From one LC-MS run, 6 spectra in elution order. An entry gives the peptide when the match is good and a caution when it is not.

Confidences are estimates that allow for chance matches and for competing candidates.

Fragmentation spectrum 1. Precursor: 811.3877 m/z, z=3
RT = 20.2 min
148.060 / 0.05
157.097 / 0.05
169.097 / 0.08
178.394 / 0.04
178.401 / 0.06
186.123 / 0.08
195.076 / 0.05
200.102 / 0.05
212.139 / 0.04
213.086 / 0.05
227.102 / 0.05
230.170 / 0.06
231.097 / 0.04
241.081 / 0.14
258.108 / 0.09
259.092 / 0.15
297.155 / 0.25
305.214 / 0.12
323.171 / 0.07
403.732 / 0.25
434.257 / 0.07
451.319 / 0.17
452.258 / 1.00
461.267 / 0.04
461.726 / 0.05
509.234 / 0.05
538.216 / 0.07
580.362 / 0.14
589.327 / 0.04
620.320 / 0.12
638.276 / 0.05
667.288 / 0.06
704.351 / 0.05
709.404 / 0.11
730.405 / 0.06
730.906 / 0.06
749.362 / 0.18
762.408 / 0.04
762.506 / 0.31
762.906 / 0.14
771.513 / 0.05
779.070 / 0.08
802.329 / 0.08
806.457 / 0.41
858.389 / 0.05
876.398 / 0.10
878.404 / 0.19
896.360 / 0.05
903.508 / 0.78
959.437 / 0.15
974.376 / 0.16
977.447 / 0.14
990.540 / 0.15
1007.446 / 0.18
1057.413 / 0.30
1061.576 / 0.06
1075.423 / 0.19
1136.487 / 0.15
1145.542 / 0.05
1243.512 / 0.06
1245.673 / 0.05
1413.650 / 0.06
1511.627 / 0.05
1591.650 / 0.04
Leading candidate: (tmtpro)-SS(ph)QDGDTPAQASPPEEK(tmtpro)
Assignment confidence: 0.55
Other candidates: (tmtpro)-S(ph)SQDGDTPAQASPPEEK(tmtpro) - 0.45
The peaks do not settle the modification site.
Assignments for the first candidate: y1 at 451.319; y2 at 580.362; y3 at 709.404; y4 at 806.457; y4++ at 403.732; y5 at 903.508; y5++ at 452.258; y6 at 990.540; y7 at 1061.576; b4 at 802.329; b6 at 974.376; b7 at 1075.423; b9 at 1243.512; b2-H3PO4 at 461.267; b3-H3PO4 at 589.327; b4-H3PO4 at 704.351; b6-H3PO4 at 876.398; b7-H3PO4 at 977.447; b7-H2O at 1057.413; b9-H3PO4 at 1145.542; b12-H2O at 1511.627; int(PA) at 169.097; int(AQ) at 200.102; int(PE) at 227.102; int(EE-CO) at 231.097; int(EE-H2O) at 241.081; int(EE) at 259.092; int(PAQ) at 297.155; tag ion at 305.214

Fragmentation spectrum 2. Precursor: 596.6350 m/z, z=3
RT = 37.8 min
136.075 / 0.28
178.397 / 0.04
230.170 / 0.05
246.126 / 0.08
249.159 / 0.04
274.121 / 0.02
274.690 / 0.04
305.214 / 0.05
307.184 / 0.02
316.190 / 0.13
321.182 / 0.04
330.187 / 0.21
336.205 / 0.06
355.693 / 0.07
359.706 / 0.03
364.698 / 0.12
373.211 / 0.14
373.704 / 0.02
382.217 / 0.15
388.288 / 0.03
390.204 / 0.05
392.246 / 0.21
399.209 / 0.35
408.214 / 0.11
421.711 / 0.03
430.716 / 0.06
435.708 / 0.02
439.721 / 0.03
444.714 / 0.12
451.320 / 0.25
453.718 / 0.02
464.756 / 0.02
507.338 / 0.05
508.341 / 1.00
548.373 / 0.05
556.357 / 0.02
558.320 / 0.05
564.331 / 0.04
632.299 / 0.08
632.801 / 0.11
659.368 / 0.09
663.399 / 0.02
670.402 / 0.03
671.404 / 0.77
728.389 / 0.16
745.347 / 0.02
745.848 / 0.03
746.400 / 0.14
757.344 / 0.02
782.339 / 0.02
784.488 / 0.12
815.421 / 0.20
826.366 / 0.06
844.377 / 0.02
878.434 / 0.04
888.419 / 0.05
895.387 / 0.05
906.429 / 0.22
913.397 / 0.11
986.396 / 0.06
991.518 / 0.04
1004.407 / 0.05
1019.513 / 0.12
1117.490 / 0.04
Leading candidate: (tmtpro)-SPS(ph)TSC(cam)LYGK(tmtpro)
Assignment confidence: 0.90
Other candidates: nothing close
Mods: a TMTpro tag on the N-terminus, phosphorylation on S3, carbamidomethylation on C6 and a TMTpro tag on K10 | Calculated monoisotopic mass: 1786.8822 Da | Order not fixed by the main ion series: P2-T4
Assignments: y1 at 451.320; y2 at 508.341; y3 at 671.404; y3++ at 336.205; y4 at 784.488; b1 at 392.246; b4 at 757.344; b5 at 844.377; b6 at 1004.407; b7 at 1117.490; b3-H3PO4 at 558.320; b4-H3PO4 at 659.368; b5-H3PO4 at 746.400; b5-H2O at 826.366; b6-H3PO4 at 906.429; b6-H2O at 986.396; b7-H3PO4 at 1019.513; int(C(cam)L-CO) at 246.126; int(C(cam)L) at 274.121; immonium Y at 136.075; tag ion at 305.214

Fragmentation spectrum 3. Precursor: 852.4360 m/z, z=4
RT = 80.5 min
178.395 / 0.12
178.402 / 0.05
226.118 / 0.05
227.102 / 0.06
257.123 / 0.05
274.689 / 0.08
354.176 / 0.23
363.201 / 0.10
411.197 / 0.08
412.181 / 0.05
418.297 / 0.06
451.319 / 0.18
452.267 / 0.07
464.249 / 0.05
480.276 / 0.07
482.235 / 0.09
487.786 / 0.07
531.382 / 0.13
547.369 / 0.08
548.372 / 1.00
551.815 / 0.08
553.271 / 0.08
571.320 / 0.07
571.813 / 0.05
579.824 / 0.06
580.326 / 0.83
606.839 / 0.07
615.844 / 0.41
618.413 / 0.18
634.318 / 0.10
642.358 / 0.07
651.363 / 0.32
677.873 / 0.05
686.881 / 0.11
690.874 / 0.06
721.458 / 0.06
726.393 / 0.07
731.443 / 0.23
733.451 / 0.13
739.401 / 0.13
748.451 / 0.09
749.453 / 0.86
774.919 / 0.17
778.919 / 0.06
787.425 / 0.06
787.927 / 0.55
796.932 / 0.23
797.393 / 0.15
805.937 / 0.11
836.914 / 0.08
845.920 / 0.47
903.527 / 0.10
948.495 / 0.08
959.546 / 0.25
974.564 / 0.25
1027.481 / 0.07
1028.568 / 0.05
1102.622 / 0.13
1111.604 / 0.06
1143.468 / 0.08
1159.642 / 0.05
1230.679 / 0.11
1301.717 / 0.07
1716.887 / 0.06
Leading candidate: (tmtpro)-LLSMPGAQGAAAAGSEPPPATTS(ph)PEGQPK(tmtpro)
Assignment confidence: 0.95
Other candidates: nothing close
Mods: a TMTpro tag on the N-terminus, phosphorylation on S23 and a TMTpro tag on K29 | Calculated monoisotopic mass: 3405.7137 Da | Order not fixed by the main ion series: P5-G6, A12-E16, P18-S23, P24-E25, G26-Q27
Assignments: y1 at 451.319; y2 at 548.372; y2++ at 274.689; y4 at 733.451; y6 at 959.546; y6++ at 480.276; y12++ at 797.393; y13++ at 845.920; b1 at 418.297; b2 at 531.382; b3 at 618.413; b4 at 749.453; b6 at 903.527; b7 at 974.564; b8 at 1102.622; b9 at 1159.642; b10 at 1230.679; b11 at 1301.717; b16 at 1716.887; y7-H3PO4 at 1028.568; y13-H3PO4++ at 796.932; y13-H2O++ at 836.914; b4-H2O at 731.443; a4 at 721.458; int(QP) at 226.118; int(EP) at 227.102; int(GAQ) at 257.123; int(PGAQ) at 354.176; int(PPPA) at 363.201; int(PGAQG) at 411.197; int(PEGQ) at 412.181; int(PPPAT) at 464.249; int(PGAQGA) at 482.235

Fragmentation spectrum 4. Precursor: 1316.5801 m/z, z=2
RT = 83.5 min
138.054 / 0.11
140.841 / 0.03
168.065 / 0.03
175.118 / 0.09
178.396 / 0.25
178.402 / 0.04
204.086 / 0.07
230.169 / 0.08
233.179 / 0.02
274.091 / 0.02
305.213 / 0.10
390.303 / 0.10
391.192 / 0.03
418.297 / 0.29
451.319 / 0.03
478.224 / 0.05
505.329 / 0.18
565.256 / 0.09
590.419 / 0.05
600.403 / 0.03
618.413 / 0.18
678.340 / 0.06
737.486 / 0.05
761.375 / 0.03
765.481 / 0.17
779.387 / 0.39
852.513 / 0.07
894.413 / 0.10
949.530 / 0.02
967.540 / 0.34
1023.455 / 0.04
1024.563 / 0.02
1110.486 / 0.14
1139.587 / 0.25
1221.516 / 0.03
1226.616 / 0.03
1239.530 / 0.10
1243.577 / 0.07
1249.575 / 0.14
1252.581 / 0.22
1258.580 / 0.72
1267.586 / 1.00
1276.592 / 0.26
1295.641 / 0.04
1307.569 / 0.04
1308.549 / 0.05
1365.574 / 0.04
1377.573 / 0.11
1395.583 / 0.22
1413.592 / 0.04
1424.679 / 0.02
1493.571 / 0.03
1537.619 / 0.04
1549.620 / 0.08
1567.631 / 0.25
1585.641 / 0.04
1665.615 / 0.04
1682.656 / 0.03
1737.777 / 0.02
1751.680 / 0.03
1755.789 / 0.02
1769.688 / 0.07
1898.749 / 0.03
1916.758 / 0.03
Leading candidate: (tmtpro)-LSLFSDGDSS(ph)ESEDTLSSSER
Assignment confidence: 0.98
Other candidates: nothing close
Mods: a TMTpro tag on the N-terminus and phosphorylation on S10 | Calculated monoisotopic mass: 2631.1397 Da | Order not fixed by the main ion series: S19-E20
Assignments: y1 at 175.118; y3 at 391.192; y4 at 478.224; y5 at 565.256; y6 at 678.340; y7 at 779.387; y8 at 894.413; y9 at 1023.455; y10 at 1110.486; y11 at 1239.530; y13 at 1493.571; y15 at 1665.615; b1 at 418.297; b2 at 505.329; b3 at 618.413; b4 at 765.481; b5 at 852.513; b6 at 967.540; b7 at 1024.563; b8 at 1139.587; b9 at 1226.616; y7-H2O at 761.375; y11-H2O at 1221.516; y12-H3PO4 at 1308.549; y13-H3PO4 at 1395.583; y15-H3PO4 at 1567.631; y16-H3PO4 at 1682.656; y17-H3PO4 at 1769.688; y18-H3PO4 at 1916.758; b3-H2O at 600.403; b6-H2O at 949.530; b10-H3PO4 at 1295.641; b11-H3PO4 at 1424.679; b14-H3PO4 at 1755.789; a1 at 390.303; a3 at 590.419; a4 at 737.486; parent-H3PO4++ at 1267.586; parent-H2O++ at 1307.569; tag ion at 305.213

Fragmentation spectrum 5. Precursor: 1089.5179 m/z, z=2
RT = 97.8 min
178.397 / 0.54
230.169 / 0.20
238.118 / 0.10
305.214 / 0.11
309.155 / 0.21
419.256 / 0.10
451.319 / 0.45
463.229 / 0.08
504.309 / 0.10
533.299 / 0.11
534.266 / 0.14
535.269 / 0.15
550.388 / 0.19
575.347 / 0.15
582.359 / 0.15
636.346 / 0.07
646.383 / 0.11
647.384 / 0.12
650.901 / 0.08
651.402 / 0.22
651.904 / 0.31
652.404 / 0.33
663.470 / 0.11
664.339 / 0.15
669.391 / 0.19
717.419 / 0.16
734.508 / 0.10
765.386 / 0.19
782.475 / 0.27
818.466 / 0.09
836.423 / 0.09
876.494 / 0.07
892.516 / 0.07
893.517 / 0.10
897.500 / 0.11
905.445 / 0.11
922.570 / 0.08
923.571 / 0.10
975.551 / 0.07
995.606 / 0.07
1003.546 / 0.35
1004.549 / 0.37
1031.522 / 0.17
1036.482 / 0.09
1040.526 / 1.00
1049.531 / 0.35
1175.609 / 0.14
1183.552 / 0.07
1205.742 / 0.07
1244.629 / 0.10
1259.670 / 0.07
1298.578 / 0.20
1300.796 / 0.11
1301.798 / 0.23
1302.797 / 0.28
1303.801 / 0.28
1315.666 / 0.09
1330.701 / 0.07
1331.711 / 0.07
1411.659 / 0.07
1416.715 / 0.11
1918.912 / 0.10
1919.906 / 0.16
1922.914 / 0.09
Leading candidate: (tmtpro)-NNMTAS(ph)MFDLSMK(tmtpro)
Assignment confidence: 0.99
Other candidates: nothing close
Mods: a TMTpro tag on the N-terminus, phosphorylation on S6 and a TMTpro tag on K13 | Calculated monoisotopic mass: 2177.0217 Da | Order not fixed by the main ion series: M7-F8
Assignments: y1 at 451.319; y2 at 582.359; y3 at 669.391; y4 at 782.475; y5 at 897.500; y7 at 1175.609; b1 at 419.256; b2 at 533.299; b3 at 664.339; b4 at 765.386; b5 at 836.423; y8-H3PO4 at 1244.629; y9-H3PO4 at 1315.666; y10-H3PO4 at 1416.715; b6-H3PO4 at 905.445; b7-H3PO4 at 1036.482; b8-H3PO4 at 1183.552; b9-H3PO4 at 1298.578; b10-H3PO4 at 1411.659; a3 at 636.346; parent-H3PO4++ at 1040.526; tag ion at 305.214

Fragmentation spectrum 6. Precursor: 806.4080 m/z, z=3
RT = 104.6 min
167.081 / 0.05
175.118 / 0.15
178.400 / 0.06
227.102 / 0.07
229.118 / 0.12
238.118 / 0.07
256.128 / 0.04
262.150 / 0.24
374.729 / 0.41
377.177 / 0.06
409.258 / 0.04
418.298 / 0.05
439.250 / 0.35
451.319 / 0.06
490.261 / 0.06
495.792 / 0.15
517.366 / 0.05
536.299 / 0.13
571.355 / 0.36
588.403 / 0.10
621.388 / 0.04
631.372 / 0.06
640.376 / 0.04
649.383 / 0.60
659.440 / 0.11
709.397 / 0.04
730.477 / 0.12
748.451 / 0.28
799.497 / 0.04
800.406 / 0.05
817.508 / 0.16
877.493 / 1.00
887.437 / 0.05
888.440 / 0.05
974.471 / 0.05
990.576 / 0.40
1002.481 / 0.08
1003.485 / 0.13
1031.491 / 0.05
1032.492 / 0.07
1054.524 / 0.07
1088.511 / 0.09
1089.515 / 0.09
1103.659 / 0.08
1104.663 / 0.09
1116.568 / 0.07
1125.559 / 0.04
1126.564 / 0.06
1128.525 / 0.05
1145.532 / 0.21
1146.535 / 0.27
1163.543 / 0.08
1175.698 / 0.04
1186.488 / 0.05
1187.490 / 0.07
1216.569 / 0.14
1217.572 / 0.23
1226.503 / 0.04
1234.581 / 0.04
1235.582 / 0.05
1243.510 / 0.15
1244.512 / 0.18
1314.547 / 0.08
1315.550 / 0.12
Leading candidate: (tmtpro)-SGSIVELIAGGGSSC(cam)S(ph)PVLSR
Assignment confidence: 0.99
Other candidates: nothing close
Mods: a TMTpro tag on the N-terminus, carbamidomethylation on C15 and phosphorylation on S16 | Calculated monoisotopic mass: 2416.1994 Da | Order not fixed by the main ion series: S1-S3, G11-S16, P17-L19
Assignments: y1 at 175.118; y2 at 262.150; y5 at 571.355; y11 at 1186.488; y12 at 1243.510; y13 at 1314.547; b3 at 536.299; b4 at 649.383; b5 at 748.451; b6 at 877.493; b7 at 990.576; b8 at 1103.659; y6-H3PO4 at 640.376; y8-H3PO4 at 887.437; y9-H3PO4 at 974.471; y10-H3PO4 at 1031.491; y11-H3PO4 at 1088.511; y12-H3PO4 at 1145.532; y13-H3PO4 at 1216.569; b4-H2O at 631.372; a4 at 621.388; parent-H2O+++ at 800.406; int(VE) at 229.118; y8-H3PO4 isotope at 888.440; y10-H3PO4 isotope at 1032.492; y11-H3PO4 isotope at 1089.515; b8 isotope at 1104.663; y12-H3PO4 isotope at 1146.535; y11 isotope at 1187.490; y12 isotope at 1244.512; y13 isotope at 1315.550

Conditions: Sample species: Homo sapiens. Experimental condition: extract: phosphopeptide enrichment (Fe-NTA). Protein cleavage by trypsin. Precursors were fragmented using HCD; instrument: Orbitrap Fusion Lumos.